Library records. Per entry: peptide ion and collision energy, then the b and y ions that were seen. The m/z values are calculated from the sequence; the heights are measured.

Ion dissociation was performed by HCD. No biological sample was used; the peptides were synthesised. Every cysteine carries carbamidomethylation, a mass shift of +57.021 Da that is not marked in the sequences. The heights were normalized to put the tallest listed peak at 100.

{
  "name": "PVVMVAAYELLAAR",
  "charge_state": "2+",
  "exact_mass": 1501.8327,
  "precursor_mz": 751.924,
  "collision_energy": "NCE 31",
  "x": [175.119,197.128,246.156,296.197,317.193,427.237,430.277,526.306,543.361,597.343,668.380,672.404,831.443,835.467,906.504,960.486,977.541,1076.610,1207.650,1306.719,1405.787],
  "int": [8,100,4,92,8,53,6,17,9,10,4,11,1,26,39,2,78,39,43,42,4],
  "ann": ["y1","b2","y2","b3","y3","b4","y4","b5","y5","b6","b7","y6","b8","y7","y8","b9","y9","y10","y11","y12","y13"]
}

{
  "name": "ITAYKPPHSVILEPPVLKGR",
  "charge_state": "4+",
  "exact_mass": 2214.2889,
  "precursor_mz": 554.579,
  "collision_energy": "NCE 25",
  "x": [215.139,335.224,383.750,448.272,454.753,473.319,498.269,504.814,546.995,547.803,548.643,561.356,572.388,589.693,604.345,610.890,644.047,654.406,660.887,662.059,667.726,669.441,701.409,725.409,766.493,773.935,819.988,895.536,1008.620],
  "int": [35,3,100,5,8,11,8,11,22,11,3,14,3,11,14,5,19,14,8,5,97,14,54,27,30,3,32,5,5],
  "ann": ["b2","y6++","y7++","y8++","b8++","y4","b9++","y9++","y15+++","b10++","b15+++","y10++","y5","y16+++","b11++","y11++","y17+++","y12++","b12++","b18+++","y18+++","y6","y19+++","b13++","y7","b14++","y15++","y8","y9"]
}

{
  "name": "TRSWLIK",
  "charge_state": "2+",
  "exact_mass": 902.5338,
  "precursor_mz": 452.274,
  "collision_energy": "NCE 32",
  "x": [147.113,258.156,260.197,266.137,322.679,345.188,373.281,531.267,644.352,646.392,757.436],
  "int": [44,3,15,4,2,2,1,33,100,3,30],
  "ann": ["y1","b2","y2","b4++","b5++","b3","y3","b4","b5","y5","b6"]
}

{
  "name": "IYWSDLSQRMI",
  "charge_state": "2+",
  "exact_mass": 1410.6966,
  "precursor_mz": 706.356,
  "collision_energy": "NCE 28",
  "x": [132.102,263.142,277.155,419.243,463.234,547.302,568.282,634.334,747.418,862.445,949.477,1135.556,1298.620],
  "int": [7,5,39,8,6,6,7,39,28,26,72,100,14],
  "ann": ["y1","y2","b2","y3","b3","y4","y9++","y5","y6","y7","y8","y9","y10"]
}

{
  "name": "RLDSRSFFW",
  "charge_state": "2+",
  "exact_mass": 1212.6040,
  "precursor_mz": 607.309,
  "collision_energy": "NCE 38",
  "x": [205.097,270.192,314.680,352.166,358.196,385.219,431.730,472.251,505.264,829.399,944.426,1057.510],
  "int": [70,13,30,35,17,100,17,9,22,100,26,22],
  "ann": ["y1","b2","b5++","y2","b6++","b3","b7++","b4","b8++","y6","y7","y8"]
}

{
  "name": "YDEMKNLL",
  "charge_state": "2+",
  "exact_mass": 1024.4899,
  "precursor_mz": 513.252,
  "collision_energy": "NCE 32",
  "x": [132.102,245.186,279.098,359.229,408.140,487.324,539.181,618.364,667.276,747.407,781.319,862.434,894.403],
  "int": [82,22,100,6,50,44,19,32,18,32,64,41,18],
  "ann": ["y1","y2","b2","y3","b3","y4","b4","y5","b5","y6","b6","y7","b7"]
}